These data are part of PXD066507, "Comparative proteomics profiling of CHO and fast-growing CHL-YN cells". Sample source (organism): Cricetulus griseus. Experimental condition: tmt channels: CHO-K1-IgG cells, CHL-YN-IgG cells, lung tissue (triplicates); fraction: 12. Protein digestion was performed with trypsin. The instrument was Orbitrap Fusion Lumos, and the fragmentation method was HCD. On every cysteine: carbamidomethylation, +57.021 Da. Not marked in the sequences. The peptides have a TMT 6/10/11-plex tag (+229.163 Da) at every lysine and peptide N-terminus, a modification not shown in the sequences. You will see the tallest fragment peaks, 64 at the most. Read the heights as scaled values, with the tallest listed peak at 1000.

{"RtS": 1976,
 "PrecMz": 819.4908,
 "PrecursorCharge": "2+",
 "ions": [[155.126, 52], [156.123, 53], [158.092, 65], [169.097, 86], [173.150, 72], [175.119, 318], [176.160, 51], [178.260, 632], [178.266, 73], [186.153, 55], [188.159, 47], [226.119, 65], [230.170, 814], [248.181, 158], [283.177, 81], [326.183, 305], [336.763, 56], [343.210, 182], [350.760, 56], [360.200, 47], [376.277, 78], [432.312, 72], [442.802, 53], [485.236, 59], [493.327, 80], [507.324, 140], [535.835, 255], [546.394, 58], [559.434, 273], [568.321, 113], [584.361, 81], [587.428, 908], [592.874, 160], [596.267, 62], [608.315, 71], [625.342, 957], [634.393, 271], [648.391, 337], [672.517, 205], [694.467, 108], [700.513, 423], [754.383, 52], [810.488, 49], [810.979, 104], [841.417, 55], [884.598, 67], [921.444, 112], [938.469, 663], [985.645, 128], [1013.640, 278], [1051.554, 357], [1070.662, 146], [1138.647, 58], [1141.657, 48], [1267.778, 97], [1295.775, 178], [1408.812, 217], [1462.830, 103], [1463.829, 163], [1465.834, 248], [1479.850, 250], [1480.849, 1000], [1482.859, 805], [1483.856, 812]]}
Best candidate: KLPSEGPQPAR 99%
PTMs: only the fixed ones
Chemical formula: C67[13C]8H126N18[15N]2O20
Matched intensity: 57%
Bonds covered: 9 of 10
From protein: Flavin reductase (NADPH) (Blvrb, A0A9J7JXS9)
Species: Cricetulus griseus
Labelled peaks: 175.119 [y1] | 343.210 [y3] | 568.321 [y5] | 625.342 [y6] | 754.383 [y7] | 841.417 [y8] | 938.469 [y9] | 1051.554 [y10] | 587.428 [b1] | 700.513 [b2] | 884.598 [b4] | 1013.640 [b5] | 507.324 [b5(2+)] | 1070.662 [b6] | 535.835 [b6(2+)] | 584.361 [b7(2+)] | 1295.775 [b8] | 648.391 [b8(2+)] | 158.092 [y1-NH3] | 326.183 [y3-NH3] | 608.315 [y6-NH3] | 921.444 [y9-NH3] | 559.434 [a1] | 672.517 [a2] | 985.645 [a5] | 1267.778 [a8] | 810.488 [precursor-H2O(2+)] | 810.979 [precursor-NH3(2+)] | 169.097 [int. PA] | 226.119 [int. PQ] | 596.267 [int. PSEGPQ] | 230.170 [intact tag]